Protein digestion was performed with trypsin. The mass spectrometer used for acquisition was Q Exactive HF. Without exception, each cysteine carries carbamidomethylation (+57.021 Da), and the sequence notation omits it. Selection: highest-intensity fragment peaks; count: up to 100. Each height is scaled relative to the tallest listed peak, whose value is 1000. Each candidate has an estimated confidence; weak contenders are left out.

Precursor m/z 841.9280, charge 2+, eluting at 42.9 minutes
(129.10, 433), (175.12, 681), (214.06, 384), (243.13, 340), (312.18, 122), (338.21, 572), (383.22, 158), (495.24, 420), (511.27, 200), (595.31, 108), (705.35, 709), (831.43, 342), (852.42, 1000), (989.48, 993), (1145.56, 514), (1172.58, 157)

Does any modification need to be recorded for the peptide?
Yes, the peptide has cyclisation to pyroglutamate on the N-terminus.

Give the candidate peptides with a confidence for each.
(pyro)-QLLEAGVHFGHQAHR
Certainty: 99%

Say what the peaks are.
175.12,y_1 +R
312.18,y_2 +H
383.22,y_3 +A
511.27,y_4 +Q
705.35,y_6 +GH
852.42,y_7 +F
989.48,y_8 +H
495.24,y_8 2+
1145.56,y_10 +GV
338.21,b_3 +(pyro)-QLL
595.31,b_6 +EAG
831.43,b_8 +VH
1172.58,b_11 +FGH
243.13,int LE

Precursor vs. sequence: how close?
The deviation from the calculated m/z of 841.9291 is -1.4 ppm.